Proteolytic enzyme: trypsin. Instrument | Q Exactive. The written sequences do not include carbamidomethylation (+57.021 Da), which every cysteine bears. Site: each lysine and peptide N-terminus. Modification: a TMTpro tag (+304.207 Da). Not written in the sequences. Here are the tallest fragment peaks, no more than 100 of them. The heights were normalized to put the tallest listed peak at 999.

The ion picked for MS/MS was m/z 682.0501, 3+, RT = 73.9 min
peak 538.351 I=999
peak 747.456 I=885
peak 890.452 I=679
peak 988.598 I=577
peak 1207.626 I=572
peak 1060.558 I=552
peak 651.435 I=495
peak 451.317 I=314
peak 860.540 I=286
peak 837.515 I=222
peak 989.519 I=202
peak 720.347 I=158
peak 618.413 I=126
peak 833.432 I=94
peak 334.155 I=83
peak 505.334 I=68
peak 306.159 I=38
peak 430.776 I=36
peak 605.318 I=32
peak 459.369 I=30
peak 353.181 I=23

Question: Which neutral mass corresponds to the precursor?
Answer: Evaluating 3 × (m/z − 1.00728) gives 2043.128 Da.

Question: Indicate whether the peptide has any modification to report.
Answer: Negative.

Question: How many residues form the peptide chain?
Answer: Residue count: 13.

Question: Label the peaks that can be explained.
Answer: {"451.317": "y1 +K", "538.351": "y2 +S", "651.435": "y3 +I", "837.515": "y4 +W", "605.318": "b3 +NGE", "720.347": "b4 +D", "833.432": "b5 +L", "890.452": "b6 +G", "989.519": "b7 +V", "1060.558": "b8 +A", "1207.626": "b9 +F", "306.159": "int(FW-CO)", "334.155": "int(FW)"}

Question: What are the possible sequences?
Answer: NGEDLGVAFWISK [99%]

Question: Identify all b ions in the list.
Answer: b3, b4, b5, b6, b7, b8 and b9.